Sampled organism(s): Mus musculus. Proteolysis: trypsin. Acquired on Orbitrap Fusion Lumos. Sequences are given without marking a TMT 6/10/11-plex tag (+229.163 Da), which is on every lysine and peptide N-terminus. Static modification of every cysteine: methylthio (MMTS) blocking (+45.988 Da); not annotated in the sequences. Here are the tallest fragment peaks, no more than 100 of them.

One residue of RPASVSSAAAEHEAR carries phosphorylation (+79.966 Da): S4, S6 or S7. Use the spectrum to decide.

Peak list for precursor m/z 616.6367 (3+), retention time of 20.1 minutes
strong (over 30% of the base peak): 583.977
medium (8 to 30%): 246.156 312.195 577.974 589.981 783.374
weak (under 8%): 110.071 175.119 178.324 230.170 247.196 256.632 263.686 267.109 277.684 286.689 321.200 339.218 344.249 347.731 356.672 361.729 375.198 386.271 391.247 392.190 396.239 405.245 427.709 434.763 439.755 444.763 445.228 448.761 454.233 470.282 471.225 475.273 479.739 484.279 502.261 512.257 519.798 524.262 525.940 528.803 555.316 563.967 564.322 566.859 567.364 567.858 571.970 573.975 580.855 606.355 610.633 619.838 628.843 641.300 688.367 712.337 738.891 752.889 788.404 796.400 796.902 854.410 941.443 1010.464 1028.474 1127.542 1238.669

ion(s): y10 at 1028.474 and y11 at 1127.542 | fits: S4 | does not fit: S6. Fits S4, not S7: y9 at 941.443, y10 at 1028.474 and y11 at 1127.542. S4 carries the modification: RPAS[Phospho]VSSAAAEHEAR.

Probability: 0.99
Explained peaks: 175.119 is y1 | 246.156 is y2 | 375.198 is y3 | 512.257 is y4 | 256.632 is y4^2 | 641.300 is y5 | 712.337 is y6 | 356.672 is y6^2 | 783.374 is y7 | 392.190 is y7^2 | 854.410 is y8 | 427.709 is y8^2 | 941.443 is y9 | 471.225 is y9^2 | 1028.474 is y10 | 1127.542 is y11 | 386.271 is b1 | 277.684 is b3^2 | 454.233 is b6^2 | 1010.464 is y10-H2O | 312.195 is b4-H3PO4^2 | 361.729 is b5-H3PO4^2 | 405.245 is b6-H3PO4^2 | 445.228 is b6-H2O^2 | 448.761 is b7-H3PO4^2 | 484.279 is b8-H3PO4^2 | 524.262 is b8-H2O^2 | 519.798 is b9-H3PO4^2 | 555.316 is b10-H3PO4^2 | 1238.669 is b11-H3PO4 | 619.838 is b11-H3PO4^2 | 688.367 is b12-H3PO4^2 | 752.889 is b13-H3PO4^2 | 788.404 is b14-H3PO4^2 | 583.977 is parent-H3PO4^3 | 610.633 is parent-H2O^3 | 267.109 is int EH | 110.071 is immonium H | 230.170 is whole tag